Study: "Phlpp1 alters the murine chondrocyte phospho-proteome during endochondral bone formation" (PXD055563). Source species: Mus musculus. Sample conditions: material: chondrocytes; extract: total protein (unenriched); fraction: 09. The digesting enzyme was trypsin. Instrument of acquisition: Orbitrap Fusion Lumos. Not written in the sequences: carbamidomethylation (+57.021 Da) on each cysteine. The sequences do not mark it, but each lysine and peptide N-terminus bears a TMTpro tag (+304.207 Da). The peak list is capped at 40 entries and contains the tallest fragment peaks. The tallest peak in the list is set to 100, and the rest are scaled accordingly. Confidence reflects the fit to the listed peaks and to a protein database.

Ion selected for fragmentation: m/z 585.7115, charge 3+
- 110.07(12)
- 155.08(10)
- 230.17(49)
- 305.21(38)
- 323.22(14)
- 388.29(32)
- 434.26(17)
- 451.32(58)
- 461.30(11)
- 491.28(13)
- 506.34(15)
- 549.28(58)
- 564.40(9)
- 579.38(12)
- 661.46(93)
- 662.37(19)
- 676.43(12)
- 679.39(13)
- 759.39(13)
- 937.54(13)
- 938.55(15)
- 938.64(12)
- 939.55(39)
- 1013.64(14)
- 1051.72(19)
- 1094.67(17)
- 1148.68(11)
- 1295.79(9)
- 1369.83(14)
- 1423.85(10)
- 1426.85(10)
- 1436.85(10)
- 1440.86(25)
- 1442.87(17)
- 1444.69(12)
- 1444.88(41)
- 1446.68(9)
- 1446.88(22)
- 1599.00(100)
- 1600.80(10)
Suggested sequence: EDIKPLK (high, 99%)
Formula: C62[13C]21H142N12[15N]6O21; Backbone bonds with an ion: 6 of 6; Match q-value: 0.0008; From protein: DNA topoisomerase 1 (Top1, Q04750); Location: 133-139; Observed mass: 1754.113 Da; Residues whose order the peaks leave open: none
Peak identities: 305.21 = intact tag; 434.26 = b1; 451.32 = y1; 549.28 = b2; 564.40 = y2; 661.46 = y3; 662.37 = b3; 1094.67 = b4